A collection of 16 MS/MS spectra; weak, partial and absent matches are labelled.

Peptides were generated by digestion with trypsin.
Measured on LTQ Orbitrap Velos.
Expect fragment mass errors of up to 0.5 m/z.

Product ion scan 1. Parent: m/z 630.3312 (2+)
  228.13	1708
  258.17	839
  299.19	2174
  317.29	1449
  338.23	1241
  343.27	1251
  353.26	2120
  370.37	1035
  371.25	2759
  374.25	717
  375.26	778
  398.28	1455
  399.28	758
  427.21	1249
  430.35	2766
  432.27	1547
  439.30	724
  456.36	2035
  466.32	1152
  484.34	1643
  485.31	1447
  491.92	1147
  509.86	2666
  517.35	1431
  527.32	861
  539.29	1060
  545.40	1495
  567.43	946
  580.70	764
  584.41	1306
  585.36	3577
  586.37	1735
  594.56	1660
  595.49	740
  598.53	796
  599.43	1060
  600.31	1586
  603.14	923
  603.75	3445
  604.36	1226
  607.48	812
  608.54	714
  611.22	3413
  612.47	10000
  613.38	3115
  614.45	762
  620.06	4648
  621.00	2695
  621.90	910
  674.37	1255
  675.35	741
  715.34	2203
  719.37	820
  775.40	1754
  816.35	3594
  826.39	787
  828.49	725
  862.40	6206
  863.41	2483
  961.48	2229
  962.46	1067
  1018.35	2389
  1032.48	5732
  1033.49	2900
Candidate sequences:
#1 VQAVSTELGGE(me)R - strong
Modifications: methylation on E11 | Monoisotopic mass: 1258.6517 Da | Precursor error: -3.1 ppm | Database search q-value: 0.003 | Precursor neutral mass: 1258.648 Da
Annotation: 375.26 = y3, 432.27 = y4, 545.40 = y5, 674.37 = y6, 775.40 = y7, 862.40 = y8, 961.48 = y9, 1032.48 = y10, 580.70 = y11^2+, 228.13 = b2, 299.19 = b3, 398.28 = b4, 485.31 = b5, 715.34 = b7, 828.49 = b8, 527.32 = y5-H2O, 863.41 = y8 iso1, 962.46 = y9 iso1, 1033.49 = y10 iso1

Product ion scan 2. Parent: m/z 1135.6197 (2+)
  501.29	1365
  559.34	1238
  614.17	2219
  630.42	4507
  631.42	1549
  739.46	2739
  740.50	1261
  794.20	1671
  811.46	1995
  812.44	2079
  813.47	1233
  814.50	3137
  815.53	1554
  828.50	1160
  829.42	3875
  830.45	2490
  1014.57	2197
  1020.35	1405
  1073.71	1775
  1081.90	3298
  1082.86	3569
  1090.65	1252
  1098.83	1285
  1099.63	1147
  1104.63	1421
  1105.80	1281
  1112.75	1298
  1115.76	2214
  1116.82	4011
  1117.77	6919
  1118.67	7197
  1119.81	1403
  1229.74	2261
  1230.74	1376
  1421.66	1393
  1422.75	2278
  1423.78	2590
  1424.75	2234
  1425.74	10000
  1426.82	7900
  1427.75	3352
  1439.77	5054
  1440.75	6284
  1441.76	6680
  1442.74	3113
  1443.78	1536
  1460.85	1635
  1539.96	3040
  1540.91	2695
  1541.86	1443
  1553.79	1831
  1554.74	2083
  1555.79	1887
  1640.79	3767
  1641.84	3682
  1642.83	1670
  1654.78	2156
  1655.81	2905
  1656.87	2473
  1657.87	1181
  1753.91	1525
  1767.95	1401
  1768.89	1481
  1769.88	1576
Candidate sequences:
#1 AC(cam)VGIITNP(ox)VNTTVAIAAEVLK - moderate
Precursor neutral mass: 2269.225 Da
Annotation: 559.34 = y5, 630.42 = y6, 814.50 = y8, 1014.57 = y10, 1115.76 = y11, 1229.74 = y12, 1441.76 = y14, 1656.87 = y16, 1020.35 = y20^2+, 501.29 = b5, 614.17 = b6, 829.42 = b8, 1640.79 = b16, 1423.78 = y14-H2O, 811.46 = b8-H2O, 812.44 = b8-NH3, 631.42 = y6 iso1, 813.47 = b8-NH3 iso1, 815.53 = y8 iso1, 830.45 = b8 iso1, 1230.74 = y12 iso1, 1442.74 = y14 iso1, 1641.84 = b16 iso1, 1657.87 = y16 iso1

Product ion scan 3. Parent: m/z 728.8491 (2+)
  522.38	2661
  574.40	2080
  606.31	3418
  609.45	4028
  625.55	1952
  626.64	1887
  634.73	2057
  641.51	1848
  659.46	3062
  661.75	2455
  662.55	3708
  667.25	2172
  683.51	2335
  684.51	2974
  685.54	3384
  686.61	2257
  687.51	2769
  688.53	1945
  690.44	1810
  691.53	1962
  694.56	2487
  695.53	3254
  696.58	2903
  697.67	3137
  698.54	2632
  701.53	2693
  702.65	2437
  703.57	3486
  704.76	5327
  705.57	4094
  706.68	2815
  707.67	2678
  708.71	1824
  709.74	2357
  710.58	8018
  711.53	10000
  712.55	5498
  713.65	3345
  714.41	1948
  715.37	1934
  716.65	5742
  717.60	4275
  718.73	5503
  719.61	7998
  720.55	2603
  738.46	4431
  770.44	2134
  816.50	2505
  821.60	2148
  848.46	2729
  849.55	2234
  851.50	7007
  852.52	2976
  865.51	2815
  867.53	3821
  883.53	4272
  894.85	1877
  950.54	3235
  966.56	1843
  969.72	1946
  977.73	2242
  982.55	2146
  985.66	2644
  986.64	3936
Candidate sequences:
#1 GM(diox)ASGAVIESFLDK - very weak
Precursor neutral mass: 1455.684 Da
Annotation: 522.38 = y4, 609.45 = y5, 738.46 = y6, 851.50 = y7, 950.54 = y8, 606.31 = b7, 848.46 = b9, 852.52 = y7 iso1

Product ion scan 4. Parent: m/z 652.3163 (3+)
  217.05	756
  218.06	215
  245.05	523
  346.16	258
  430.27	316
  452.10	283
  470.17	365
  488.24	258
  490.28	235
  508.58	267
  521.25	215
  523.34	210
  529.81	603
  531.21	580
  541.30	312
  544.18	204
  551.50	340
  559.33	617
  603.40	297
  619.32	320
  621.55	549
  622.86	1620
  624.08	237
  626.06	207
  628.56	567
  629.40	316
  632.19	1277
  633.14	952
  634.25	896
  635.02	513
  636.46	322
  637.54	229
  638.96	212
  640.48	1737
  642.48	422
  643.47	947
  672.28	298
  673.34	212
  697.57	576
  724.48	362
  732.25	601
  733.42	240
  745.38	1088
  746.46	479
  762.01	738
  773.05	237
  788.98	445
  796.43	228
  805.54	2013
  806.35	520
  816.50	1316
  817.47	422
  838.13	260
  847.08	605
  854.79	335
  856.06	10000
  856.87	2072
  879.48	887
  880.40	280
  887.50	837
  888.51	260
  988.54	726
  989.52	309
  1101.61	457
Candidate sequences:
#1 (+26)-AFTSEEFTHFLEELTK - moderate
Precursor neutral mass: 1953.927 Da
Annotation: 490.28 = y4, 619.32 = y5, 732.25 = y6, 879.48 = y7, 559.33 = y9^2+, 762.01 = y12^2+, 805.54 = y13^2+, 856.06 = y14^2+, 245.05 = b2, 346.16 = b3, 544.18 = b5-H2O, 880.40 = y7 iso1

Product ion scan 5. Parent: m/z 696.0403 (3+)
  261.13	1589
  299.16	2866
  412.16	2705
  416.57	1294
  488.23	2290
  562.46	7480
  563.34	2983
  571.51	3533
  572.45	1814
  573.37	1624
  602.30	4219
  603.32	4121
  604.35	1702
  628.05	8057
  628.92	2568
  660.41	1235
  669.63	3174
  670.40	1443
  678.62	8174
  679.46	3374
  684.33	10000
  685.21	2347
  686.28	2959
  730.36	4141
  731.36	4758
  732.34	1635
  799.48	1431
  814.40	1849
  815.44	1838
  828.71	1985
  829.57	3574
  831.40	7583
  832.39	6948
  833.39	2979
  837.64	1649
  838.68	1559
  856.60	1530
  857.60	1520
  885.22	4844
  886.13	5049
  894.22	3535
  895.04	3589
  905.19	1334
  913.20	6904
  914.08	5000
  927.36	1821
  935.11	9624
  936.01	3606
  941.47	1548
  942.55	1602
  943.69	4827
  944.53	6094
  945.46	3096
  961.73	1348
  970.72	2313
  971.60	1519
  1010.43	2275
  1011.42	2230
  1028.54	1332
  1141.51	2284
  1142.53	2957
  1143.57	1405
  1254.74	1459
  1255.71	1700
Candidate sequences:
#1 AQVINTNSLSLITQN(deam)NINK - very weak
#2 AQVINTNSLSLITQ(deam)NNINK - very weak
#3 AQVINTNSLSLITQNNIN(deam)K - very weak
#4 AQVINTNSLSLITQNN(deam)INK - very weak
Precursor neutral mass: 2085.099 Da
Annotation (first sequence): 261.13 = y2, 488.23 = y4, 731.36 = y6, 730.36 = y13^2+, 894.22 = y16^2+, 299.16 = b3, 412.16 = b4, 941.47 = b9, 1028.54 = b10, 1141.51 = b11, 571.51 = b11^2+, 1254.74 = b12, 628.05 = b12^2+, 678.62 = b13^2+, 970.72 = b18^2+, 814.40 = y7-H2O, 562.46 = b11-H2O^2+, 669.63 = b13-H2O^2+, 961.73 = b18-H2O^2+, 732.34 = y6 iso1

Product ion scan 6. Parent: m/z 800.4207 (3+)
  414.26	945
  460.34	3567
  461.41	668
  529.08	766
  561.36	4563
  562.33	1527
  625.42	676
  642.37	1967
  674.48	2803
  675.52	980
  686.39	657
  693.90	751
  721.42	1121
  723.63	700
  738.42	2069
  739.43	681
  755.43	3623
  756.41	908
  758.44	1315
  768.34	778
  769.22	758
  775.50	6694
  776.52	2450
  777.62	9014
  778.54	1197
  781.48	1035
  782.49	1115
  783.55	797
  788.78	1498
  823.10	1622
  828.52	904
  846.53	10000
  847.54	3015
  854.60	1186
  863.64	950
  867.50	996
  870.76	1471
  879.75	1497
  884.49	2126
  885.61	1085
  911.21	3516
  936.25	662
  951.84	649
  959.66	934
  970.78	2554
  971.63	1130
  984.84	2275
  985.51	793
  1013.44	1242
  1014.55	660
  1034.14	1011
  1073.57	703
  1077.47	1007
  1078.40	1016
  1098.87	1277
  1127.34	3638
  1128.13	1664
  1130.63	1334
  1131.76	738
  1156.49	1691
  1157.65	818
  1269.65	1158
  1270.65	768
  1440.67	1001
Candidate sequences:
#1 ANEVDLLEEE(me)LGNLATLTDVVK - strong
#2 ANEVDLLEE(me)ELGNLATLTDVVK - very weak
Modifications: methylation on E10 | Monoisotopic mass: 2398.2479 Da | Precursor error: -3.2 ppm | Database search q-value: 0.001 | Precursor neutral mass: 2398.240 Da
Annotation (first sequence): 460.34 = y4, 561.36 = y5, 674.48 = y6, 775.50 = y7, 846.53 = y8, 959.66 = y9, 1073.57 = y10, 1130.63 = y11, 693.90 = y13^2+, 823.10 = y15^2+, 879.75 = y16^2+, 936.25 = y17^2+, 414.26 = b4, 642.37 = b6, 755.43 = b7, 884.49 = b8, 1013.44 = b9, 1156.49 = b10, 1269.65 = b11, 1440.67 = b13, 777.62 = b14^2+, 863.64 = b16^2+, 970.78 = b18^2+, 1077.47 = b20^2+, 1127.34 = b21^2+, 828.52 = y8-H2O, 1034.14 = y19-H2O^2+, 625.42 = b6-NH3, 738.42 = b7-NH3, 867.50 = b8-NH3, 768.34 = b14-H2O^2+, 854.60 = b16-H2O^2+, 911.21 = b17-H2O^2+, 758.44 = y14^2+ or y7-NH3, 461.41 = y4 iso1, 562.33 = y5 iso1, 675.52 = y6 iso1, 739.43 = b7-NH3 iso1, 756.41 = b7 iso1, 776.52 = y7 iso1, 847.54 = y8 iso1, 885.61 = b8 iso1, 1014.55 = b9 iso1, 1131.76 = y11 iso1, 1157.65 = b10 iso1, 1270.65 = b11 iso1

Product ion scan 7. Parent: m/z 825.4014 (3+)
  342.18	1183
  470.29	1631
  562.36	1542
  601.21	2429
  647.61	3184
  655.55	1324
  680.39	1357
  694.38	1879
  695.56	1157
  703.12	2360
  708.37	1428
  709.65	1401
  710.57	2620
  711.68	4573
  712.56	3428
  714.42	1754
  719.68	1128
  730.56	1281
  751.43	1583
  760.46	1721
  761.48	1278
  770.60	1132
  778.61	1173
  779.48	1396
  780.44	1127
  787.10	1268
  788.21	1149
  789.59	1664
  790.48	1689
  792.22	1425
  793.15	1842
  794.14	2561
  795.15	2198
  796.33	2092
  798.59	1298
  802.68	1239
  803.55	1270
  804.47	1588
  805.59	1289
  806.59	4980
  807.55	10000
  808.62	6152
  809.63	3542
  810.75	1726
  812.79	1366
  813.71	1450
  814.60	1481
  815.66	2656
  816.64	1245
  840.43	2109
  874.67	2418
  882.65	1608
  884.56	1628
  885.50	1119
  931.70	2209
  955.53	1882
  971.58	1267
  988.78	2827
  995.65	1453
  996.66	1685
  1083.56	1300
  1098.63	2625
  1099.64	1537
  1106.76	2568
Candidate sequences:
#1 VYGYNNIPDEP(ox)IQAGLIMGTHR - weak
#2 VYGYNNIP(ox)DEPIQAGLIMGTHR - very weak
Precursor neutral mass: 2473.182 Da
Annotation (first sequence): 470.29 = y4, 601.21 = y5, 714.42 = y6, 884.56 = y8, 955.53 = y9, 1083.56 = y10, 655.55 = y12^2+, 882.65 = y16^2+, 996.66 = y18^2+, 1106.76 = y20^2+, 760.46 = b13^2+, 885.50 = y8 iso1

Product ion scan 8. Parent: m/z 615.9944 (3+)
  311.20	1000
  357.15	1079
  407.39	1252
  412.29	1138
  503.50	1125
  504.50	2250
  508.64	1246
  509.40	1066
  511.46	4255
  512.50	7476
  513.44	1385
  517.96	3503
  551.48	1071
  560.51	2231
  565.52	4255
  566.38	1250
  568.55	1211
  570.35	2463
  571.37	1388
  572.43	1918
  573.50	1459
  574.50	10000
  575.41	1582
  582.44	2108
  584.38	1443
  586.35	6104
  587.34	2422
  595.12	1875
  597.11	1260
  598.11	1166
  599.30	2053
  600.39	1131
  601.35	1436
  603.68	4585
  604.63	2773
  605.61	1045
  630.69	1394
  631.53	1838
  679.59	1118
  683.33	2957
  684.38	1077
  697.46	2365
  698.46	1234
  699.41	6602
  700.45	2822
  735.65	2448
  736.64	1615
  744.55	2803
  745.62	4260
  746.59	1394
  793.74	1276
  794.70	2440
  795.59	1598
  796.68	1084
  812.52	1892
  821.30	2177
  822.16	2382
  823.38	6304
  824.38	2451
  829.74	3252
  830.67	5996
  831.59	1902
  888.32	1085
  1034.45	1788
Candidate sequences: none found
Precursor neutral mass: 1844.961 Da

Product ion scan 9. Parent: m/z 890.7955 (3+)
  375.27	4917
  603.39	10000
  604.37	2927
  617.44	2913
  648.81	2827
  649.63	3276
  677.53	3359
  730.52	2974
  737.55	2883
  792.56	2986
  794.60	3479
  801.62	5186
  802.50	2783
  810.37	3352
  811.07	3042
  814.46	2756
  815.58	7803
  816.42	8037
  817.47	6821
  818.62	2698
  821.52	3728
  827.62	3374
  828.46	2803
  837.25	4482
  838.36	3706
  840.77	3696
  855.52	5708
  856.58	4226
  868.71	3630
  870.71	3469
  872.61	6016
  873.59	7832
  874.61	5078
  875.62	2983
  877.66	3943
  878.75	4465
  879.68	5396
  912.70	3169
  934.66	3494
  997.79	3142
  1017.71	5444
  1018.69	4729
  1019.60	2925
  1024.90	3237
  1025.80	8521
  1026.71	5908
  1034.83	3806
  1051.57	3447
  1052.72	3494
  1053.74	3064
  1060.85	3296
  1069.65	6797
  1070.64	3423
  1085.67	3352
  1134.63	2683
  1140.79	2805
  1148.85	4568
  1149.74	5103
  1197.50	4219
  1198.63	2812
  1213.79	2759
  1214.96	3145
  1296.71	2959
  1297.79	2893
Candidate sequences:
#1 VLAQDNTLTIQVGANDGE(me)TIDIDLK - very weak
Precursor neutral mass: 2669.365 Da
Annotation: 375.27 = y3, 603.39 = y5, 817.47 = y7, 1017.71 = y9, 737.55 = y14^2+, 801.62 = y15^2+, 855.52 = b8, 1069.65 = b10, 1296.71 = b12, 648.81 = b12^2+, 677.53 = b13^2+, 827.62 = b16^2+, 1034.83 = b20^2+, 1148.85 = b22^2+, 792.56 = y15-H2O^2+, 604.37 = y5 iso1, 818.62 = y7 iso1, 1070.64 = b10 iso1, 1297.79 = b12 iso1

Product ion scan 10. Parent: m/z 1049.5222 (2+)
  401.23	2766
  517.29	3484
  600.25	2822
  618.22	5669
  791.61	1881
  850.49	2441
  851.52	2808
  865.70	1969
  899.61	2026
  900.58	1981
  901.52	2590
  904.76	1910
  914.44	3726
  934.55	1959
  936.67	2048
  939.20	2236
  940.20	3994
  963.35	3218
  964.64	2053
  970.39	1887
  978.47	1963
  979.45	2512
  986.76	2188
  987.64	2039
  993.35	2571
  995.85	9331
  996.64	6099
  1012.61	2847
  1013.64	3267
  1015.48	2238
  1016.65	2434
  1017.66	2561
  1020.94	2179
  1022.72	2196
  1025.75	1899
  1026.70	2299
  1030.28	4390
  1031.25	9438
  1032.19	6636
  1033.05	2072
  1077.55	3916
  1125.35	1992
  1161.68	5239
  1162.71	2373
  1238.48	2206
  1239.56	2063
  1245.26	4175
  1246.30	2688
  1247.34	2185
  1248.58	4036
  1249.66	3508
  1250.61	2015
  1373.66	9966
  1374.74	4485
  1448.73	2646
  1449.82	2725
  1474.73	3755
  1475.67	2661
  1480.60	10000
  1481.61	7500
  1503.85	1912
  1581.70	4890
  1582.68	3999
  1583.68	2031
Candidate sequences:
#1 AFAAGVTPAQC(cam)FEM(diox)LALIR - very weak
Precursor neutral mass: 2097.030 Da
Annotation: 401.23 = y3, 1480.60 = y12, 1581.70 = y13, 791.61 = y13^2+, 517.29 = b6, 618.22 = b7, 914.44 = b10, 600.25 = b7-H2O, 1481.61 = y12 iso1, 1582.68 = y13 iso1

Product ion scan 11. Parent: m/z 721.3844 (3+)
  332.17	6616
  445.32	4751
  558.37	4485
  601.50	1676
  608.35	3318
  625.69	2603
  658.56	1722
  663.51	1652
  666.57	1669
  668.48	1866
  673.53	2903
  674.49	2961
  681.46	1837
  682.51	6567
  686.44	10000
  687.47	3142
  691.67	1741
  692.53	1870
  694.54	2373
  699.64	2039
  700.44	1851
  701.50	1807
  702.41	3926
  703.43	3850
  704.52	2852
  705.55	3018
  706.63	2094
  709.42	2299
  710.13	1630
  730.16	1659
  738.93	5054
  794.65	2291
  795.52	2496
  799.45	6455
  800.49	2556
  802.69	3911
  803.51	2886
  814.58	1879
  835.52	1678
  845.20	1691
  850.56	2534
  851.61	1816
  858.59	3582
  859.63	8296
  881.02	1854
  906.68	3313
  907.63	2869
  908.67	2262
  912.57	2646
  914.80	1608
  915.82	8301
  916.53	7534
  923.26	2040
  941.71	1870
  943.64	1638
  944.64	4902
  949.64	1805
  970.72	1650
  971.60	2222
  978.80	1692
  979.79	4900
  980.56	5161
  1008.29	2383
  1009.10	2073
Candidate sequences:
#1 TYDIYH(ox)GALAELIQLLGAGK - moderate
Precursor neutral mass: 2161.131 Da
Annotation: 332.17 = y4, 445.32 = y5, 558.37 = y6, 686.44 = y7, 799.45 = y8, 912.57 = y9, 835.52 = y16^2+, 949.64 = y18^2+, 625.69 = b11^2+, 682.51 = b12^2+, 738.93 = b13^2+, 859.63 = b15^2+, 915.82 = b16^2+, 944.64 = b17^2+, 850.56 = b15-H2O^2+, 687.47 = y7 iso1, 800.49 = y8 iso1

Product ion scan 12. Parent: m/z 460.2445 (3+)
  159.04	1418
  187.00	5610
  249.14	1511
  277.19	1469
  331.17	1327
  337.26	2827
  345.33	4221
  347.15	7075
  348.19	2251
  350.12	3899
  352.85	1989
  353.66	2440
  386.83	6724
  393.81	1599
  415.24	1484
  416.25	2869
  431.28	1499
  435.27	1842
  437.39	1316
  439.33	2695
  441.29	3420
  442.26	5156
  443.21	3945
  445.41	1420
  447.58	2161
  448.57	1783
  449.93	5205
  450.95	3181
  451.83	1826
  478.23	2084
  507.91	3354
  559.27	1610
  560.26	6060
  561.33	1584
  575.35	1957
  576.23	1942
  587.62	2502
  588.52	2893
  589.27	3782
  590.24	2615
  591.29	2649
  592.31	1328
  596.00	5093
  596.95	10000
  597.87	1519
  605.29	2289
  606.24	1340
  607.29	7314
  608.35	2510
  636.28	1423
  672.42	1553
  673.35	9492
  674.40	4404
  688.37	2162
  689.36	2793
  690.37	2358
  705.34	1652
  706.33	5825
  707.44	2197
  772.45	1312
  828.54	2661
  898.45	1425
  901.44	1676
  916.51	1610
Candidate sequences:
#1 GEYLPLVELW(diox)K - weak
#2 GEYLPIVELW(diox)K - very weak
Precursor neutral mass: 1377.712 Da
Annotation (first sequence): 478.23 = y3, 607.29 = y4, 706.33 = y5, 353.66 = y5^2+, 916.51 = y7, 596.95 = y9^2+, 187.00 = b2, 350.12 = b3, 560.26 = b5, 673.35 = b6, 337.26 = b6^2+, 772.45 = b7, 386.83 = b7^2+, 901.44 = b8, 507.91 = b9^2+, 347.15 = y2-H2O, 689.36 = y5-NH3, 442.26 = b8-H2O^2+, 159.04 = a2, 561.33 = b5 iso1, 608.35 = y4 iso1, 674.40 = b6 iso1, 707.44 = y5 iso1

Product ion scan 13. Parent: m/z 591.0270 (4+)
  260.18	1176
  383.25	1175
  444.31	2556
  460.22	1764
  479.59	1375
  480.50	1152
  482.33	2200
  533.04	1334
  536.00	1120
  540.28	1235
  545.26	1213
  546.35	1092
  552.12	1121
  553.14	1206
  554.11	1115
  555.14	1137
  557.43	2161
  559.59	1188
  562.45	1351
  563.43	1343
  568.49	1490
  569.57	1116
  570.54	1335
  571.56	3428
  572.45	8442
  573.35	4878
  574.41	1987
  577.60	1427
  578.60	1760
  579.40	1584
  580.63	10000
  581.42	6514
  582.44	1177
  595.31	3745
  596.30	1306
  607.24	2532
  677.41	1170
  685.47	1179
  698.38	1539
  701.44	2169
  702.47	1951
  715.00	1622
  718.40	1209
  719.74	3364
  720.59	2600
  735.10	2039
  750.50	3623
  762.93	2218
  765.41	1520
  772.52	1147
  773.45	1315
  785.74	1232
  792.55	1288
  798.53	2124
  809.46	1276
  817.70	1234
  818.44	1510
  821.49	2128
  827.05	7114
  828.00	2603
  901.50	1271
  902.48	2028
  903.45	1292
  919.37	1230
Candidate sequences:
#1 LSANWM(ox)AAAGHPGEDAGLYDAVK with an M+1 precursor - strong
#2 LSANW(ox)MAAAGHPGEDAGLYDAVK with an M+1 precursor - very weak
Modifications: oxidation on M6 | Monoisotopic mass: 2359.0903 Da | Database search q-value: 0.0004 | Precursor neutral mass: 2360.079 Da (M+1 peak)
Annotation (first sequence): 595.31 = y5, 765.41 = y7, 750.50 = y15^2+, 821.49 = y17^2+, 572.45 = b5, 762.93 = b15^2+, 798.53 = b16^2+, 827.05 = b17^2+, 701.44 = b6-H2O, 773.45 = b7-NH3, 596.30 = y5 iso1

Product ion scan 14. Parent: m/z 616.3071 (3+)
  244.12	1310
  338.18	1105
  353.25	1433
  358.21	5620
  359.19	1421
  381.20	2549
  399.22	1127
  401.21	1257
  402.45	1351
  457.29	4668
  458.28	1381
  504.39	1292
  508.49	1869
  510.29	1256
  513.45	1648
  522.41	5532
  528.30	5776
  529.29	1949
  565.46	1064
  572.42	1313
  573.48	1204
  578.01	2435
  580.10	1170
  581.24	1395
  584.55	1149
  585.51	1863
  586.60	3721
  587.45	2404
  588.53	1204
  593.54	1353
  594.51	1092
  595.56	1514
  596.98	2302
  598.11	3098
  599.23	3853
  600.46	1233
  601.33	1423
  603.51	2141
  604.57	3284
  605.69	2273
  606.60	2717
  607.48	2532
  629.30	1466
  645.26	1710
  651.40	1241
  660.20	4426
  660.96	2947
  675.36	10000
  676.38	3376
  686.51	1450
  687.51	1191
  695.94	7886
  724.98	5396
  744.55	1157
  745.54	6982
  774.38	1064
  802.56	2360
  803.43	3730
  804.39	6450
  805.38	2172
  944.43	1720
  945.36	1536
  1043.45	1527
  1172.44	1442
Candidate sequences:
#1 EIGVETGGSNVQ(deam)FAVNPK - strong
#2 EIGVETGGSN(deam)VQFAVNPK - very weak
Modifications: deamidation on Q12 | Monoisotopic mass: 1845.9109 Da | Precursor error: -6.2 ppm | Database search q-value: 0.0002 | Precursor neutral mass: 1845.899 Da
Annotation (first sequence): 244.12 = y2, 358.21 = y3, 457.29 = y4, 675.36 = y6, 338.18 = y6^2+, 804.39 = y7, 581.24 = y11^2+, 724.98 = y14^2+, 774.38 = y15^2+, 399.22 = b4, 629.30 = b6, 944.43 = b10, 1043.45 = b11, 522.41 = b11^2+, 586.60 = b12^2+, 695.94 = b14^2+, 745.54 = b15^2+, 802.56 = b16^2+, 572.42 = y11-H2O^2+, 381.20 = b4-H2O, 513.45 = b11-H2O^2+, 578.01 = b12-H2O^2+, 510.29 = b5-H2O or y5-H2O, 528.30 = y5 or b5, 651.40 = b13-H2O^2+ or y13-H2O^2+, 660.20 = y13^2+ or b13^2+, 359.19 = y3 iso1, 458.28 = y4 iso1, 676.38 = y6 iso1, 805.38 = y7 iso1

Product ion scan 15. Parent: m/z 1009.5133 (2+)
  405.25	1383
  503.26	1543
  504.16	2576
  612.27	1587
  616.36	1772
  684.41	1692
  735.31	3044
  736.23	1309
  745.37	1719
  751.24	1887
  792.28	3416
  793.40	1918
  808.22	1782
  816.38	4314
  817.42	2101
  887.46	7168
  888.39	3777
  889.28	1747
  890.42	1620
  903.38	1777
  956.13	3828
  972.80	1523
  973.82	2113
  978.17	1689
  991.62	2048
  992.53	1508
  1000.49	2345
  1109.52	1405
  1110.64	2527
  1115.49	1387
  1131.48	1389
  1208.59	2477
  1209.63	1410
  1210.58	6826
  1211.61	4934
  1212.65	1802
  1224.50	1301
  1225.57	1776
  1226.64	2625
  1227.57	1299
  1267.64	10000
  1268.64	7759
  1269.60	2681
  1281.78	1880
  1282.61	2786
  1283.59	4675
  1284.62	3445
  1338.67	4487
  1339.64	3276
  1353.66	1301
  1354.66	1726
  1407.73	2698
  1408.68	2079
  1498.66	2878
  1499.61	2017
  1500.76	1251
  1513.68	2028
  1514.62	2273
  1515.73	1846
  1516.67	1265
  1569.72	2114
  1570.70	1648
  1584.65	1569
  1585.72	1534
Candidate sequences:
#1 FADVAC(cam)AGP(ox)LLAAELDALGK - moderate
Precursor neutral mass: 2017.012 Da
Annotation: 503.26 = y5, 616.36 = y6, 745.37 = y7, 816.38 = y8, 887.46 = y9, 1226.64 = y12, 1283.59 = y13, 1354.66 = y14, 1514.62 = y15, 1585.72 = y16, 504.16 = b5, 735.31 = b7, 792.28 = b8, 1131.48 = b11, 1208.59 = y12-H2O, 405.25 = a4, 736.23 = b7 iso1, 817.42 = y8 iso1, 888.39 = y9 iso1, 1227.57 = y12 iso1, 1284.62 = y13 iso1

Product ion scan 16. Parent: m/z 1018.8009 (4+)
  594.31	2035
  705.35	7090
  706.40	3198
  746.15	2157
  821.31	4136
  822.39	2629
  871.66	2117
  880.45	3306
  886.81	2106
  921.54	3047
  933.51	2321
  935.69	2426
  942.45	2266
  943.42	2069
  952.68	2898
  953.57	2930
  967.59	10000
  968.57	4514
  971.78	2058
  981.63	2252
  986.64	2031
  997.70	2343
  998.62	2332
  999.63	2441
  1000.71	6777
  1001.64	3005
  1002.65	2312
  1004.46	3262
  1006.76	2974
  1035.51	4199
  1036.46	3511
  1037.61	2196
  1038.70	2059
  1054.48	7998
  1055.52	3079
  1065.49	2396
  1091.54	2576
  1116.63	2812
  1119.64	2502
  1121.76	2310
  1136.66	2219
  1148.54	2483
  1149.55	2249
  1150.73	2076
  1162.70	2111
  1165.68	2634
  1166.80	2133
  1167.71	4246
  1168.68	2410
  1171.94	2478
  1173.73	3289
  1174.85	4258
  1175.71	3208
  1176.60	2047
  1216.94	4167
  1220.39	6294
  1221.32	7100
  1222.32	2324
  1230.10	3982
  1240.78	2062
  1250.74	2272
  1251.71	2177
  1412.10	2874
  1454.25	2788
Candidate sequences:
#1 E(me)VPEAIVGAGTVLNPQQLAEVTEAGAQFAISPGLTEPLLK - very weak
#2 EVPE(me)AIVGAGTVLNPQQLAEVTEAGAQFAISPGLTEPLLK - very weak
Precursor neutral mass: 4071.174 Da
Annotation (first sequence): 967.59 = y9, 1054.48 = y10, 1167.71 = y11, 921.54 = y18^2+, 1121.76 = y22^2+, 1412.10 = y27^2+, 880.45 = b9, 1250.74 = b13, 1065.49 = b21^2+, 1119.64 = b12-H2O, 968.57 = y9 iso1, 1055.52 = y10 iso1, 1168.68 = y11 iso1, 1251.71 = b13 iso1